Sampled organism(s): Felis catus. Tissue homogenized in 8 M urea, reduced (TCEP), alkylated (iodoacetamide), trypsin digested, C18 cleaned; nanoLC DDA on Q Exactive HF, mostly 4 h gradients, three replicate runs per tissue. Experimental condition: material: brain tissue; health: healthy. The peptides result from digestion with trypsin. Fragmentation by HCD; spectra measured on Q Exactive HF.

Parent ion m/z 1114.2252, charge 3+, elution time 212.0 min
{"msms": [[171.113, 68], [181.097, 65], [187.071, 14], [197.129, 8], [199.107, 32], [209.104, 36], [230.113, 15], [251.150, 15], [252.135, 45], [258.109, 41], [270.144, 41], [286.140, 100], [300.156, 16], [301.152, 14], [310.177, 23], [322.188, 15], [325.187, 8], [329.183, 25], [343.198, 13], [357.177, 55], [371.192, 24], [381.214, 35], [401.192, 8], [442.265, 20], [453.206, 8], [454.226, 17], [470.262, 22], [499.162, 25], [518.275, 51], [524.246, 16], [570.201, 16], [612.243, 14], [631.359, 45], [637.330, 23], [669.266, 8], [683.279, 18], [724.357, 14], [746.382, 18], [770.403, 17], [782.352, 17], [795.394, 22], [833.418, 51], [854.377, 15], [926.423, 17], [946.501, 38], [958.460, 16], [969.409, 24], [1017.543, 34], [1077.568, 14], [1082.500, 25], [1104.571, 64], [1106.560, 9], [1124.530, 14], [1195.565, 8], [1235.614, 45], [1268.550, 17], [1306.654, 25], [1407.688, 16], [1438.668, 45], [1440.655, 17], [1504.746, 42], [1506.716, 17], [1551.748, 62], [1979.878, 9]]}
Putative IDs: {"VADALTQAVAHMDDLPTAM[+15.9949]SALSDLHAYKLR": "fairly high, 90%"}
Mods: oxidation on M19; Chemical formula: C144H234N40O47S2; Calculated mass: 3339.6591 Da; Intensity explained: 40%; Backbone bonds with an ion: 8 of 30; Measured neutral mass: 3339.654 Da; Residues whose order the peaks leave open: V1-A2, T6-A8, V9-H11, M12-D14, P16-R31
Annotation: b2 (171.113) | int PTA-H2O (252.135) | int ADA (258.109) | int PTA (270.144) | b3 (286.140) | int DAL (300.156) | int TQA (301.152) | int LHA (322.188) | int LTQ-H2O (325.187) | a4 (329.183) | int LTQ (343.198) | b4 (357.177) | int ADAL (371.192) | y7-NH3++ (442.265) | int SDLH (453.206) | b5 (470.262) | int HMDD (499.162) | b8 (770.403) | b11 (1077.568) | b14 (1438.668) | b15 (1551.748)